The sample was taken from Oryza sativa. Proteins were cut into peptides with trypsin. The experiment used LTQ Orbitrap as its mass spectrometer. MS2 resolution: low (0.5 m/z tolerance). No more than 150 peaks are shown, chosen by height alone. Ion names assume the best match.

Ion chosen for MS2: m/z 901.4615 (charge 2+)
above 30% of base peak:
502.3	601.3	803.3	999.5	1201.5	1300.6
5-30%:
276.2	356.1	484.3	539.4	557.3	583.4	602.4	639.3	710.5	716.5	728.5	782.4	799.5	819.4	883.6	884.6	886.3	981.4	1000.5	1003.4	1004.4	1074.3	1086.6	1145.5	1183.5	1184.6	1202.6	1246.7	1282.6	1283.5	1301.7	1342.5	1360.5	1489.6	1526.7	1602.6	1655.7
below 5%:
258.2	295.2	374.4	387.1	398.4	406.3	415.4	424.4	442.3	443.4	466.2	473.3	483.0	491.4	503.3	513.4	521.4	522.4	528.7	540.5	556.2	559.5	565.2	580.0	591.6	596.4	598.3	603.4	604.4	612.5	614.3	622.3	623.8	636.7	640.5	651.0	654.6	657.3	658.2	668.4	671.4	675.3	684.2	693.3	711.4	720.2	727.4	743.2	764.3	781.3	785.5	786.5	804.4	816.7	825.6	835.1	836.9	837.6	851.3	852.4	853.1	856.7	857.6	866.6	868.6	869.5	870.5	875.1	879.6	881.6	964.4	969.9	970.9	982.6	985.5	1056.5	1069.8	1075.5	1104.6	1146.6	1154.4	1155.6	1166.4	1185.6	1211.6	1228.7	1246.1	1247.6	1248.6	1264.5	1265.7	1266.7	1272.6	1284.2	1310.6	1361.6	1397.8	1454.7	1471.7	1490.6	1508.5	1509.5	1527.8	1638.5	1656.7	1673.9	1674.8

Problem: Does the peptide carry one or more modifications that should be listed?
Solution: No reportable modification.

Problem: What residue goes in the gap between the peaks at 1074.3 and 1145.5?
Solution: The two peaks differ by 71.2; this matches alanine (A), residue mass 71.0.

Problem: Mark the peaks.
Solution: 276.2 = y2 +EK; 502.3 = y4 +PE; 601.3 = y5 +V; 803.3 = y7 +SD; 1003.4 = y9 +SI; 1074.3 = y10 +A; 1145.5 = y11 +A; 1360.5 = y13 +NT; 1489.6 = y14 +E; 1673.9 = y16 +AI; 442.3 = b4; 556.2 = b5 +N; 657.3 = b6 +T; 728.5 = b7 +A; 799.5 = b8 +A; 886.3 = b9 +S; 999.5 = b10 +I; 1086.6 = b11 +S; 1201.5 = b12 +D; 1300.6 = b13 +V; 1526.7 = b15 +PE; 1655.7 = b16 +E; 387.1 = y3-H2O; 484.3 = y4-H2O; 1056.5 = y10-H2O; 1342.5 = y13-H2O; 1471.7 = y14-H2O; 295.2 = b3-H2O; 639.3 = b6-H2O; 781.3 = b8-H2O; 782.4 = b8-NH3; 981.4 = b10-H2O; 1183.5 = b12-H2O; 1282.6 = b13-H2O; 1272.6 = a13; 503.3 = y4 13C; 602.4 = y5 13C; 658.2 = b6 13C; 804.4 = y7 13C; 982.6 = b10-H2O 13C; 1000.5 = b10 13C; 1004.4 = y9 13C; 1075.5 = y10 13C; 1146.6 = y11 13C; 1202.6 = b12 13C; 1283.5 = b13-H2O 13C; 1301.7 = b13 13C; 1361.6 = y13 13C; 1490.6 = y14 13C; 1527.8 = b15 13C; 1674.8 = y16 13C

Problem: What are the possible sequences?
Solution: KAIENTAASISDVPEEK (99%)

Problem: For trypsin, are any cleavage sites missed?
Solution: Yes; the enzyme missed 1, after K1.